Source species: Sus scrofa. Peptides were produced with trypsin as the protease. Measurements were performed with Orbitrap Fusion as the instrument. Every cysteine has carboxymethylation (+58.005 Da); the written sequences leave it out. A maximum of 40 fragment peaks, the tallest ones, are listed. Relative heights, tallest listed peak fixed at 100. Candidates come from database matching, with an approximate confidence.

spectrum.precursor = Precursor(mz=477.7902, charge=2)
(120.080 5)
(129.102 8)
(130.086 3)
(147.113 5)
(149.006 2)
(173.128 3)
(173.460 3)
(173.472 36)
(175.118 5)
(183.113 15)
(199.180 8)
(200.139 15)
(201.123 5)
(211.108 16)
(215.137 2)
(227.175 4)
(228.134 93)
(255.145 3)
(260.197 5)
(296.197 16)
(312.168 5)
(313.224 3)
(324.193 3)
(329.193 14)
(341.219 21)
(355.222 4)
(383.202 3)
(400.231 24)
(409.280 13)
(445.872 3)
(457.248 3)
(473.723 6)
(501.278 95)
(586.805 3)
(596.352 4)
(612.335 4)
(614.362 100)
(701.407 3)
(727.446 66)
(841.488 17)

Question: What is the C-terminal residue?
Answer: Arginine, R.

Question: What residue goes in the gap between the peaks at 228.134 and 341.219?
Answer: The two peaks differ by 113.085; this matches leucine or isoleucine (L/I), residue mass 113.084.

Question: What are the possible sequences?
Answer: LNILTAGPR
How sure: firm, 99%

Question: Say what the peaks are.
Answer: y1 = 175.118, y3 = 329.193, y4 = 400.231, y5 = 501.278, y6 = 614.362, y7 = 727.446, y8 = 841.488, b2 = 228.134, b3 = 341.219, y2-NH3 = 255.145, y3-NH3 = 312.168, y4-NH3 = 383.202, y6-H2O = 596.352, y7-H2O²⁺ = 355.222, b2-NH3 = 211.108, b3-NH3 = 324.193, a2 = 200.139, a3 = 313.224, int(IL-CO) = 199.180, int(LT) = 215.137, int(IL) = 227.175

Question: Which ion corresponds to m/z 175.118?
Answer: At m/z 175.118: y1, corresponding to the last residue (R), charge 1+.

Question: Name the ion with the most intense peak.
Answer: You are looking at y6 at m/z 614.362, which corresponds to the last 6 residues (LTAGPR), charge 1+.